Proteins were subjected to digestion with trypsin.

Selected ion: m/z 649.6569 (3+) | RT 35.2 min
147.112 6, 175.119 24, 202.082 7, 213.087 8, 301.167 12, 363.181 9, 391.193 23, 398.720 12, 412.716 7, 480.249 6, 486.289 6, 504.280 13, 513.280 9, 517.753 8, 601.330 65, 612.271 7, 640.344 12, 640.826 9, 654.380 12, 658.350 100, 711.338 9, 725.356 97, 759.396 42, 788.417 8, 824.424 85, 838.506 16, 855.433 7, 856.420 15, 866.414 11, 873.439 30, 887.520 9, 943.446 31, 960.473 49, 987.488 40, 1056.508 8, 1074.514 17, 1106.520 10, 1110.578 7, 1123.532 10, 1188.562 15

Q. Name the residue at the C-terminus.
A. R (arginine).

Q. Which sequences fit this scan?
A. LNREPDVYSNTGPITDR, probability 0.99

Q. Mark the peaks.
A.
y6 658.350
b6 725.356
b7 824.424
y5 601.330
y9 960.473
y7 759.396
b8 987.488
y9-NH3 943.446
y8 873.439
y1 175.119
y3 391.193
b9 1074.514
y8-NH3 856.420
b10 1188.562
y4 504.280
y5 2+ 301.167
y6-H2O 640.344
y10 1123.532
b4 513.280
b6 2+ 363.181
PD internal 213.087
b9-H2O 1056.508
y8-H2O 855.433
b7 2+ 412.716
SN internal 202.082